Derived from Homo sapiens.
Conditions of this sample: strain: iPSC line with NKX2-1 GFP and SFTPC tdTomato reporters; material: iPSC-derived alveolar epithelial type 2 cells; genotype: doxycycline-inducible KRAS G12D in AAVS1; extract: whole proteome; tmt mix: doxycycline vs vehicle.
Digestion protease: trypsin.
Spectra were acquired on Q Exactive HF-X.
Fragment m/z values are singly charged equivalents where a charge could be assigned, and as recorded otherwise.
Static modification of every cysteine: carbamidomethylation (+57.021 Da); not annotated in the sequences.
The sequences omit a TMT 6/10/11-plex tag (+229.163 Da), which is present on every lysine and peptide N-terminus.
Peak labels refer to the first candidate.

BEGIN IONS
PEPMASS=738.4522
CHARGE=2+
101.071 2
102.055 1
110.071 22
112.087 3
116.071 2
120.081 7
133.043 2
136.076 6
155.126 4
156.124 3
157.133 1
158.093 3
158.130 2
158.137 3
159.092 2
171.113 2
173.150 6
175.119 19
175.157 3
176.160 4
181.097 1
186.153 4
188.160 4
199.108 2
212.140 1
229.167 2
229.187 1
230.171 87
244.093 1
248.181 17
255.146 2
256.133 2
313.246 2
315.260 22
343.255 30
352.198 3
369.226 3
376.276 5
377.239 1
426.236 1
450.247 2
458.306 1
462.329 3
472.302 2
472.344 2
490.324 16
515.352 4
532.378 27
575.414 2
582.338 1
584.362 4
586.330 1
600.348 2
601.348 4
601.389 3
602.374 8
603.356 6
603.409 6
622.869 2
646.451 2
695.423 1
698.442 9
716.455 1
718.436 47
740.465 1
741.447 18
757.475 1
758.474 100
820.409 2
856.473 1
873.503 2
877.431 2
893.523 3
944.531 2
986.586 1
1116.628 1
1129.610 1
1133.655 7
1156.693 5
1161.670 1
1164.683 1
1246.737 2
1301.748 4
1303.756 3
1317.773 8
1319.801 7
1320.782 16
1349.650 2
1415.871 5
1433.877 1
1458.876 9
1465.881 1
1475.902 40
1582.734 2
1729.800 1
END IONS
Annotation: E immonium at 102.055; R-NH3 immonium at 112.087; F immonium at 120.081; y1-NH3 at 158.093; y1 at 175.119; tag ion at 230.171; a1 at 315.260; b1 at 343.255; a2 at 462.329; b2 at 490.324; y2-NH3 at 515.352; y2 at 532.378; a3 at 575.414; internal-PEK at 584.362; b3 at 603.409; b4 at 718.436; y4-H2O at 740.465; y4-NH3 at 741.447; y4 at 758.474; y5-NH3 at 856.473; y5 at 873.503; b6 at 944.531; y6 at 986.586; y7-NH3 at 1116.628; y7 at 1133.655; precursor at 1475.902
Call: IFLDPEKR
Confidence: near certain
Elemental formula: C63[13C]8H116N14[15N]2O17 | Precursor mass error: -1.0 ppm | Backbone bonds with an ion: 6 of 7 | Taxon: Homo sapiens | Residues the ladder does not order: P5-E6